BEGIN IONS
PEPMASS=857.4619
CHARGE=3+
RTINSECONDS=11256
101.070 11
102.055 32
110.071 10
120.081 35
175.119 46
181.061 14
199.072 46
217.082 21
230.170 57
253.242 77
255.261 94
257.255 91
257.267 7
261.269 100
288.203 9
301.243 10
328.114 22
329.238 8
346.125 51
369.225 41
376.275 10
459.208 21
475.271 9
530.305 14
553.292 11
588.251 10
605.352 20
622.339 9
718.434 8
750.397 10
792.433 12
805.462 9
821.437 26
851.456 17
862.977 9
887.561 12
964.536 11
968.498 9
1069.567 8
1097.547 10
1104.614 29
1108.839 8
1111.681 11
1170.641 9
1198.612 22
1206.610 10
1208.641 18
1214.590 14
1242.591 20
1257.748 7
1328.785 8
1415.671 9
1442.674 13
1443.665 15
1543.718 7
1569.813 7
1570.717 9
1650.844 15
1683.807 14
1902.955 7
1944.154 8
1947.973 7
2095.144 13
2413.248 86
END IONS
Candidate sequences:
* [Acetyl]-SSELEQLRQEAEQLK[TMT6plex]NQIR, 99%
PTMs: acetylation on the N-terminus and a TMT 6/10/11-plex tag on K15 | Chemical formula: C105[13C]4H185N32[15N]O38 | Theoretical neutral mass: 2569.3663 Da | Precursor mass error: -0.9 ppm | Backbone bonds with an ion: 11 of 18 | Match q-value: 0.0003 | Protein: Uncharacterized protein (MGAL_10B069529, A0A8B6HE35) | Location: 2-20 | Taxon: Mytilus galloprovincialis | Stretches of unproven order: S1-S2, Q6-E10, Q13-L14, N16-Q17
Ions assigned: tag ion = 230.170, b(3) = 346.125, b(2)-H2O = 199.072, y(1) = 175.119, a(1) = 102.055, y(16)-NH3++ = 1104.614, b(3)-H2O = 328.114, b(4) = 459.208, b(2) = 217.082, b(10) = 1242.591, p-H2O+++ = 851.456, y(4) = 530.305, b(14) = 1683.807, y(15)-NH3 = 2095.144, b(12) = 1442.674, y(5) = 887.561, immonium Q = 101.070, y(7)-NH3 = 1111.681, b(5) = 588.251, y(2) = 288.203, y(12)-NH3++ = 862.977, y(9) = 1328.785, y(8) = 1257.748

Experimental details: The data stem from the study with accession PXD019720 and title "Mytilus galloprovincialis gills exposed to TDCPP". Sample origin: Mytilus galloprovincialis. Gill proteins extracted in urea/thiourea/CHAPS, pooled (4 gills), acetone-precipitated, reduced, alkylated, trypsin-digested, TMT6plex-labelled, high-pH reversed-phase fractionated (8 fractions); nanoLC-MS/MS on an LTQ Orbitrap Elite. Sample conditions: run type: fraction series; material: gills; mixed conditions: control, solvent control (acetone) and TDCPP 10 µg/L at 7 and 28 days; extract: high pH reversed-phase peptide fraction; fraction: fraction 5. enzyme=trypsin. Measured on LTQ Orbitrap Elite.